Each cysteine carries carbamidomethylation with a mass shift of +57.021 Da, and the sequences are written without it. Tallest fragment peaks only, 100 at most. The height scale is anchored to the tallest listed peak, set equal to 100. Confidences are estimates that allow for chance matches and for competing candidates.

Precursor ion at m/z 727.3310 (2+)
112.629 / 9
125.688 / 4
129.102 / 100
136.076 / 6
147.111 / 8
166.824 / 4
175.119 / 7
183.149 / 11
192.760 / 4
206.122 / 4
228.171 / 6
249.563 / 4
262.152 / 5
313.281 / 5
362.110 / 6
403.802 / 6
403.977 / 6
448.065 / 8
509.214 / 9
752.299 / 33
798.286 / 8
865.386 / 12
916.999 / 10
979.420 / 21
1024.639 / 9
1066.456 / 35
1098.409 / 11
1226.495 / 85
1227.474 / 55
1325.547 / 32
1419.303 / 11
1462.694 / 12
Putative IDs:
- KVCSNLNESCSR (0.99)
Formula: C55H96N20O22S2
Calculated monoisotopic mass: 1452.6449 Da
Precursor error: +1.7 ppm
Share of listed intensity explained: 45%
Bonds covered: 9 of 11
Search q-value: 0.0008
Protein: Hypothetical Schistosoma spp. protein UPF0506 (A0A3Q0KNE4)
Residues: 30-41
Labelled peaks:
ion	m/z
y1	175.119
y2	262.152
y4	509.214
y6	752.299
y7	865.386
y8	979.420
y9	1066.456
y10	1226.495
y11	1325.547
b2	228.171

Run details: The sample comes from Schistosoma mansoni. Sample conditions: material: esophageal fragment; time: adult, 45 days after mouse infection. Digest: trypsin.